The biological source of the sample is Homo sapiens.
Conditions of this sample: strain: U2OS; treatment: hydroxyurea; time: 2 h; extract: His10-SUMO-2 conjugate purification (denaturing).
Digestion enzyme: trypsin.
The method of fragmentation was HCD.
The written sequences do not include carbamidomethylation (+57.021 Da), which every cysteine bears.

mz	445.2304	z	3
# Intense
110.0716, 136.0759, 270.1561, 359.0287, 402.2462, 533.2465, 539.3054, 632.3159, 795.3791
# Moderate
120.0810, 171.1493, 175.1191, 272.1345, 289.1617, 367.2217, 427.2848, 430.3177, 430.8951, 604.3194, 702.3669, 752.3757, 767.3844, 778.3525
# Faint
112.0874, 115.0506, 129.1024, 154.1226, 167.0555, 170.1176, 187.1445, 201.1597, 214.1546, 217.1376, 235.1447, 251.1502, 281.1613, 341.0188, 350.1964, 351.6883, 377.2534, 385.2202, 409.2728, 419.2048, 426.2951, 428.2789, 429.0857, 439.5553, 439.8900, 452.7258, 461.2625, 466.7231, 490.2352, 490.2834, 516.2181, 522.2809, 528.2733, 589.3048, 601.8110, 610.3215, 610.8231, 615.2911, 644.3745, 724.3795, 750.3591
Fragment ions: y_1 (175.1191), y_2 (289.1617), y_3 (402.2462), y_4 (539.3054), y_4^2+ (270.1561), y_5 (702.3669), y_5^2+ (351.6883), y_9^2+ (610.3215), b_1 (115.0506), b_4 (533.2465), b_5 (632.3159), b_6 (795.3791), b_7^2+ (466.7231), y_2-NH3 (272.1345), y_3-NH3 (385.2202), y_4-NH3 (522.2809), y_8-NH3^2+ (528.2733), y_9-NH3^2+ (601.8110), b_4-NH3 (516.2181), b_5-NH3 (615.2911), b_6-NH3 (778.3525), a_5 (604.3194), a_6 (767.3844), p-NH3^3+ (439.5553), internal HL (251.1502), internal FRD (419.2048), immonium H (110.0716), immonium R-NH3 (112.0874), immonium F (120.0810), immonium Y (136.0759), p-NH3^3+ isotope (439.8900), y_9^2+ isotope (610.8231)
Candidates:
* [+43.0058]-AFRDVYHLNR [confident]
Modifications: carbamylation on the N-terminus
Elemental formula: C59H88N20O16
Calculated monoisotopic mass: 1332.6687 Da
Backbone bonds with an ion: 7 of 9
Residues whose order the peaks leave open: F2-D4